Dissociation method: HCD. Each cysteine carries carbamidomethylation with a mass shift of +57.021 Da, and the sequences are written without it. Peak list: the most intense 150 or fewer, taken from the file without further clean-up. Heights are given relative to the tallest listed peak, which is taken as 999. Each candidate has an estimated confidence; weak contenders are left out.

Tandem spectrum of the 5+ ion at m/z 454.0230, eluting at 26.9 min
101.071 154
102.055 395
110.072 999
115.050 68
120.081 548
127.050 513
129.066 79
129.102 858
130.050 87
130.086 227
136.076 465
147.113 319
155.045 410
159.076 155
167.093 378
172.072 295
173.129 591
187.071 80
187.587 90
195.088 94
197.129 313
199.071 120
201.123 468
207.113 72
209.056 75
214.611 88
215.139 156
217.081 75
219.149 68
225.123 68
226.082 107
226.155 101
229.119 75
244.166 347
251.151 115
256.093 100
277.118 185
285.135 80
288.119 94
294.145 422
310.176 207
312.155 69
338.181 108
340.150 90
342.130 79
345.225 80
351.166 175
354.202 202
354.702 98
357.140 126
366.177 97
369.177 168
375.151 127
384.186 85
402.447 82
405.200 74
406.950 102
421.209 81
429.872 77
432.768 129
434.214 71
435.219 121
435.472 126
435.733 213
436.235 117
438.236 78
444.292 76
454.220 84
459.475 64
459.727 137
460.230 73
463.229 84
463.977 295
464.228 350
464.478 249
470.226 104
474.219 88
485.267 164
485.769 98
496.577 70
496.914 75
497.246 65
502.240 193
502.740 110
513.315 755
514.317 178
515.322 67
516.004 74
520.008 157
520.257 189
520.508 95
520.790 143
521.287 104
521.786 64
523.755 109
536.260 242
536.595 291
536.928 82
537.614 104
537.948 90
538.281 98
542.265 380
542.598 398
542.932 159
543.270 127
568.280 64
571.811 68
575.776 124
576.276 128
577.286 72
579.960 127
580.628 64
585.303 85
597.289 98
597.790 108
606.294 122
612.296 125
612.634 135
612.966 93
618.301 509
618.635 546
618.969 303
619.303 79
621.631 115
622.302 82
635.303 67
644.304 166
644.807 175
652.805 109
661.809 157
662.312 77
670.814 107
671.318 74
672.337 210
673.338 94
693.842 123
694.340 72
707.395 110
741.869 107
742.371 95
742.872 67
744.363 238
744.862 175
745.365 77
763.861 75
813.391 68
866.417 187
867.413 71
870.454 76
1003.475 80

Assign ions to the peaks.
147.113 -> y1 | 310.176 -> y2 | 438.236 -> y3 | 585.303 -> y4 | 672.337 -> y5 | 405.200 -> y6 2+ | 866.417 -> y7 | 1003.475 -> y8 | 502.240 -> y8 2+ | 575.776 -> y9 2+ | 384.186 -> y9 3+ | 644.304 -> y10 2+ | 429.872 -> y10 3+ | 693.842 -> y11 2+ | 744.363 -> y12 2+ | 496.577 -> y12 3+ | 542.265 -> y13 3+ | 579.960 -> y14 3+ | 618.301 -> y15 3+ | 172.072 -> b2 | 129.102 -> y1-H2O | 130.086 -> y1-NH3 | 421.209 -> y3-NH3 | 568.280 -> y4-NH3 | 635.303 -> y10-H2O 2+ | 155.045 -> b2-NH3 | 338.181 -> int HTV | 366.177 -> int DLH | 101.071 -> imm. Q | 102.055 -> imm. E | 110.072 -> imm. H | 120.081 -> imm. F | 136.076 -> imm. Y | 496.914 -> y12 3+ iso1 | 497.246 -> y12 3+ iso2 | 502.740 -> y8 2+ iso1 | 542.598 -> y13 3+ iso1 | 542.932 -> y13 3+ iso2 | 543.270 -> y13 3+ iso3 | 576.276 -> y9 2+ iso1 | 618.635 -> y15 3+ iso1 | 618.969 -> y15 3+ iso2 | 619.303 -> y15 3+ iso3 | 644.807 -> y10 2+ iso1 | 673.338 -> y5 iso1 | 694.340 -> y11 2+ iso1 | 744.862 -> y12 2+ iso1 | 745.365 -> y12 2+ iso2 | 867.413 -> y7 iso1

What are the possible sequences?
{"GNEIDLHTVHFHGHSFQYK": "almost certain"}

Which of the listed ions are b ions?
b2.

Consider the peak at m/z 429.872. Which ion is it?
At m/z 429.872 the ion is y10 3+, which denotes the last 10 residues (HFHGHSFQYK), charge 3+.

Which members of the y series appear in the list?
y1, y2, y3, y4, y5, y6, y7, y8, y9, y10, y11, y12, y13, y14 and y15.